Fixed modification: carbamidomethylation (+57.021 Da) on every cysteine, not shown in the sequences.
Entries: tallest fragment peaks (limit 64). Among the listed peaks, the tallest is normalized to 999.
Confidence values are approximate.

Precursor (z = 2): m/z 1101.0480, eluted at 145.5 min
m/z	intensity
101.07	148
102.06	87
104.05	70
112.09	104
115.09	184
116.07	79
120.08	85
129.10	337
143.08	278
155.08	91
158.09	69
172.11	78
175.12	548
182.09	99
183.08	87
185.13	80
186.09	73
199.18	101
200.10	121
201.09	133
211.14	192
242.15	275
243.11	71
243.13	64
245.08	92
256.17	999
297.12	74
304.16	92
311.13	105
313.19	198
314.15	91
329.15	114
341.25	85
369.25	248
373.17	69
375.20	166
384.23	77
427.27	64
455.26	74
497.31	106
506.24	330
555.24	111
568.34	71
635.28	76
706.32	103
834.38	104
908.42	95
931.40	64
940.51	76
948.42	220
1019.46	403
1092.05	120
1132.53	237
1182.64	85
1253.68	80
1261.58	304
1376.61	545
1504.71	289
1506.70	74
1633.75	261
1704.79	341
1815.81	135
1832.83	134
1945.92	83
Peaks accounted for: immonium Q 101.07, immonium E 102.06, immonium M 104.05, immonium R-NH3 112.09, a2 115.09, b2 143.08, y1-NH3 158.09, int QA-CO 172.11, y1 175.12, int AE-H2O 183.08, int AI 185.13, int AN 186.09, int QA 200.10, int AE 201.09, int LQ 242.15, int NQ 243.11, int EL 243.13, int DE 245.08, b3 256.17, y2 304.16, int QAE-H2O 311.13, int LQA 313.19, int ANQ 314.15, int QAE 329.15, a4 341.25, b4 369.25, int EKD 373.17, y3 375.20, b5 497.31, y4 506.24, b6 568.34, y5 635.28, y6 706.32, y7 834.38, y16-NH3^2 908.42, y8-NH3 931.40, b9 940.51, y8 948.42, y9 1019.46, prec-H2O^2 1092.05, y10 1132.53, b11 1182.64, b12 1253.68, y11 1261.58, y12 1376.61, y13 1504.71, y14 1633.75, y15 1704.79, y16-NH3 1815.81, y16 1832.83, y17 1945.92
Proposed peptides:
1. AAILQAEKDELANQAEMAER, confident, 99%
Elemental formula: C91H153N27O34S
Calculated monoisotopic mass: 2200.0794 Da
Intensity explained: 86%
Bond coverage: 18 of 19
Protein match: BMA-MYO-3 (Bma-myo-3, A0A1P6BIP7)
Position in protein: 1692-1711
Protein's organism: Brugia malayi
Residues whose order the peaks leave open: none

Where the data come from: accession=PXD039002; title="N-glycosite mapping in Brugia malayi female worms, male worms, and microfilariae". Sample: Brugia malayi. Sample details: material: whole worms; time: adult male; treatment: PNGase F deglycosylation in 18O water; extract: total tryptic peptides (no enrichment). Protease: trypsin. Instrument used: Q Exactive.